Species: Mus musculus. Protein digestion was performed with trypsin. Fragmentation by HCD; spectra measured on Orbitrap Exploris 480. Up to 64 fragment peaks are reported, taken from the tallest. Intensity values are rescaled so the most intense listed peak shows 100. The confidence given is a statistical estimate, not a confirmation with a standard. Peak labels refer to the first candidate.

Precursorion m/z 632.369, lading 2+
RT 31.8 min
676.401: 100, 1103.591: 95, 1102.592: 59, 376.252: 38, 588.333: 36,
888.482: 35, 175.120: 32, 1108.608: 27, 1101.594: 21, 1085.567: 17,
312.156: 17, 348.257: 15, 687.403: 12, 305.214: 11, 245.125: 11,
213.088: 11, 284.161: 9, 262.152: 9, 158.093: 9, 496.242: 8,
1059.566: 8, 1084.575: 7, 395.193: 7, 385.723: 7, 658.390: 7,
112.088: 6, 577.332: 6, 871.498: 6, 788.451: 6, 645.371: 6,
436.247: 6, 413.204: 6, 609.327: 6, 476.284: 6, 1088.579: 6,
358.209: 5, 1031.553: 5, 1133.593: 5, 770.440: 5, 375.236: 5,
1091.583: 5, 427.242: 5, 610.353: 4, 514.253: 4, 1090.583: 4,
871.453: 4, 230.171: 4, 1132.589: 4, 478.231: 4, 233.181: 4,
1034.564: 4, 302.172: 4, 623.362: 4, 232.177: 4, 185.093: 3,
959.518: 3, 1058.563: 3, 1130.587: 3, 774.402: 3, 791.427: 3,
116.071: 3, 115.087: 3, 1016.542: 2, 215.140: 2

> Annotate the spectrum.
175.120 (y(1)), 262.152 (y(2)), 375.236 (y(3)), 476.284 (y(4)), 577.332 (y(5)), 676.401 (y(6)), 791.427 (y(7)), 888.482 (y(8)), 376.252 (b(1)), 588.333 (b(3)), 687.403 (b(4)), 788.451 (b(5)), 158.093 (y(1)-NH3), 245.125 (y(2)-NH3), 358.209 (y(3)-NH3), 658.390 (y(6)-H2O), 774.402 (y(7)-NH3), 871.453 (y(8)-NH3), 770.440 (b(5)-H2O), 348.257 (a(1)), 623.362 (precursor-H2O++), 185.093 (PD-CO internal), 213.088 (PD internal), 215.140 (TL internal), 284.161 (VTT-H2O internal), 302.172 (VTT internal), 312.156 (PDV internal), 413.204 (PDVT internal), 514.253 (PDVTT internal), 112.088 (R-NH3 immonium), 305.214 (whole tag)

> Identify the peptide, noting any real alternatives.
[TMTpro]-APDVTTLSR - 99%

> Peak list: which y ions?
y1, y2, y3, y4, y5, y6, y7 and y8.